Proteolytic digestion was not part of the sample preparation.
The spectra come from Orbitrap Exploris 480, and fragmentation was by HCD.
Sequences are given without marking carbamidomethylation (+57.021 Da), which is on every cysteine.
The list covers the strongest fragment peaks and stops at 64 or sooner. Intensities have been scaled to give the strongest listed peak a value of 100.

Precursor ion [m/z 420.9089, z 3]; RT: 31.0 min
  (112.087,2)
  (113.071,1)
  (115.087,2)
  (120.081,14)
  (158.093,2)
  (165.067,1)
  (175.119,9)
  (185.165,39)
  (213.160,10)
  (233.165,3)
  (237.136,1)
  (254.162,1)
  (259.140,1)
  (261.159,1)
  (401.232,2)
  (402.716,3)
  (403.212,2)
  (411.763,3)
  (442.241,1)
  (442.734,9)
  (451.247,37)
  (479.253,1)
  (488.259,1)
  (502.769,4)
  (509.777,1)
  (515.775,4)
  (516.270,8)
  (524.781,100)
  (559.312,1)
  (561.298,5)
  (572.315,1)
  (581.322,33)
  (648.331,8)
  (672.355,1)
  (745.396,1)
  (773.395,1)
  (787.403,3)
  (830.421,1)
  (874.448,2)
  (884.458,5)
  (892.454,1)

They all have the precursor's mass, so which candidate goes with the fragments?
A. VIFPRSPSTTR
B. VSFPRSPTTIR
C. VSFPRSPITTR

Final answer: A, VIFPRSPSTTR. The number of matched b and y ions is 8 for A, 2 for B and 2 for C.

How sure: 99%
Fragment annotation: y9^2 at 524.781; a2 at 185.165; y8^2 at 451.247; y10^2 at 581.322; imm. F at 120.081; b2 at 213.160; y1 at 175.119; y8-17^2 at 442.734; y6 at 648.331; y9-17^2 at 516.270; y8-17 at 884.458; y5 at 561.298; y9-18^2 at 515.775; int. IF-28 at 233.165; y7^2 at 402.716; y7-17 at 787.403; y1-17 at 158.093; int. FPR at 401.232; imm. R-17 at 112.087; y8-18^2 at 442.241; int. FPRS at 488.259; y2-17 at 259.140; y10-18^2 at 572.315; int. IF at 261.159; int. PR at 254.162